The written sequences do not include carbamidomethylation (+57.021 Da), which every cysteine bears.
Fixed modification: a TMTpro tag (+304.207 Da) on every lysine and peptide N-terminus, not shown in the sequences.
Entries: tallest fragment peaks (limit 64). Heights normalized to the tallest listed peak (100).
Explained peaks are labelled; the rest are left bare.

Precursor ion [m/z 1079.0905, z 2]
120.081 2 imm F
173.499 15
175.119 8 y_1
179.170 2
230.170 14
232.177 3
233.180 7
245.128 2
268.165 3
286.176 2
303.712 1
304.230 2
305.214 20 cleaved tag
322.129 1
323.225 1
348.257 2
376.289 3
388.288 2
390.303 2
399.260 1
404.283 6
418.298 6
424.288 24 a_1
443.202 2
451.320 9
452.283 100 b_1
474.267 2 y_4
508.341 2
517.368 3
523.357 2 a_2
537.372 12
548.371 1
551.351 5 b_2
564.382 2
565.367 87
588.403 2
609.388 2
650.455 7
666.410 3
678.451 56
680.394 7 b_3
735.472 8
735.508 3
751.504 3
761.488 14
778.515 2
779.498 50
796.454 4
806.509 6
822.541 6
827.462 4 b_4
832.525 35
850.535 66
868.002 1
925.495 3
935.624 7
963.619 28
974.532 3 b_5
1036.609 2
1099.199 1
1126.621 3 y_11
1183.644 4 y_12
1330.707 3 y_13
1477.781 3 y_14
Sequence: FVEFFGPGVAQLSIADR (99%)
Modifications: only the fixed ones | Chemical formula: C95[13C]7H154N22[15N]2O27 | Precursor error: +3.4 ppm | Matched intensity: 27% | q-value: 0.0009 | Species: Rattus norvegicus | Order not fixed by the main ion series: P7-S13, I14-D16

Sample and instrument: Source organism: Rattus norvegicus. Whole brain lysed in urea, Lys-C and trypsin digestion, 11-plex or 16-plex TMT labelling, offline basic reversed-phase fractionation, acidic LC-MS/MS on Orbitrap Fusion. Experimental condition: material: whole brain. Proteolytic enzyme: trypsin. Recorded with HCD fragmentation (instrument: Orbitrap Fusion).